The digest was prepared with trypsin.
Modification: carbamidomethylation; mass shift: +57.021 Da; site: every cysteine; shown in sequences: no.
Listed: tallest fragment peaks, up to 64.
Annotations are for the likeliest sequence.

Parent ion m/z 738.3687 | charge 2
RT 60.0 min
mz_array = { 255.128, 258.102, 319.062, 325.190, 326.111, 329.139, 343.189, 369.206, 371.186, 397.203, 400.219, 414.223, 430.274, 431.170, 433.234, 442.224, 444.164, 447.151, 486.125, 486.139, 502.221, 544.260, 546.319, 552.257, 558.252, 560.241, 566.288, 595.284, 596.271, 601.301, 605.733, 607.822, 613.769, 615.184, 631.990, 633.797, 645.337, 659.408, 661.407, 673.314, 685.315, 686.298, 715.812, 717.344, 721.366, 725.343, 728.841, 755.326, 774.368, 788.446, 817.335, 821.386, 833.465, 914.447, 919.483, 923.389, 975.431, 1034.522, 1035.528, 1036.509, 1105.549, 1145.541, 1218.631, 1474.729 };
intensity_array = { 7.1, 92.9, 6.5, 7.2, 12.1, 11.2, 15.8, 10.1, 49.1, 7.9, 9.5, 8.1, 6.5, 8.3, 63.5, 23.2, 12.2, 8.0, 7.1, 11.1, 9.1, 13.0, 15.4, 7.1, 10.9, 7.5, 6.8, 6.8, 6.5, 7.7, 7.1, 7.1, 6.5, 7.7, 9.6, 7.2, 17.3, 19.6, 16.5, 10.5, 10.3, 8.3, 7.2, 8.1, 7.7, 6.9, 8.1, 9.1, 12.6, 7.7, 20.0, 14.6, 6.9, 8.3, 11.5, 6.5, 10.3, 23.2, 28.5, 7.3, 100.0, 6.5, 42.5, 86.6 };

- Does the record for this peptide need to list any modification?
  No modification to report.

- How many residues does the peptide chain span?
  14 amino acid residues.

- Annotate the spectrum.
  433.234: y(4)
546.319: y(5)
659.408: y(6)
788.446: y(7)
919.483: y(8)
1034.522: y(9)
1105.549: y(10)
1218.631: y(11)
645.337: y(12)²⁺
258.102: b(3)
371.186: b(4)
442.224: b(5)
817.335: b(8)
601.301: y(11)-NH3²⁺
400.219: internal-ITGQ
447.151: internal-ADME
1035.528: y(9) isotope

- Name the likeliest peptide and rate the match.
  DAAIADMELITGQK [confident]

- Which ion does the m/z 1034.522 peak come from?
  m/z 1034.522 represents y(9), namely the last 9 residues (DMELITGQK), charge 1+.

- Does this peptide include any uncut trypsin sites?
  It has none.

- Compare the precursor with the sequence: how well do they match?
  The calculated m/z is 738.3741, so the error is -7.4 ppm.